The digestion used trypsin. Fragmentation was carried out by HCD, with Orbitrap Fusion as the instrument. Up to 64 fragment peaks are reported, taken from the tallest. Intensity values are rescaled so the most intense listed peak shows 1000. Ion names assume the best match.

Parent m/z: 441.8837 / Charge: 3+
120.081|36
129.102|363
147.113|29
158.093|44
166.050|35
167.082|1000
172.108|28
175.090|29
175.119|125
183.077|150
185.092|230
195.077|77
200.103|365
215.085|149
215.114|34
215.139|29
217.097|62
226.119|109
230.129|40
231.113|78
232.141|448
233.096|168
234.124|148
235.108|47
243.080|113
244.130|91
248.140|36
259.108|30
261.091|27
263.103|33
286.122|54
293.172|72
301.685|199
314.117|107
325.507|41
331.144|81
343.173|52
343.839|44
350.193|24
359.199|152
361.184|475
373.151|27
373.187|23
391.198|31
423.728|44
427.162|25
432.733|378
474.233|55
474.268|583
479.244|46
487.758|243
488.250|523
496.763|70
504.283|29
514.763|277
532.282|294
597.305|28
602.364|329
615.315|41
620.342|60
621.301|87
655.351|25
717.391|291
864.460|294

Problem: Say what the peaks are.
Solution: y4 at 474.268, y8-NH3 2+ at 488.250, y3 at 361.184, y2 at 232.141, y7 2+ at 432.733, internal-AQ at 200.103, y5 at 602.364, y9 2+ at 532.282, y7 at 864.460, y6 at 717.391, y8-H2O 2+ at 487.758, y5 2+ at 301.685, a2 at 233.096, y6 2+ at 359.199, y1 at 175.119, b2-H2O at 243.080, b3-H2O at 314.117, internal-DK at 244.130, internal-MAQ at 331.144, y5-NH3 2+ at 293.172, y8 2+ at 496.763, y3-H2O at 343.173, internal-FD-CO at 235.108, y7-H2O 2+ at 423.728, y1-NH3 at 158.093, immonium F at 120.081, y2-NH3 at 215.114, internal-FD at 263.103, internal-FDK at 391.198, internal-FDKL at 504.283, internal-AQ-CO at 172.108, b2 at 261.091, y6-H2O 2+ at 350.193

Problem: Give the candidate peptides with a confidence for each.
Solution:
#1 EMAQFDKLEGR | 0.99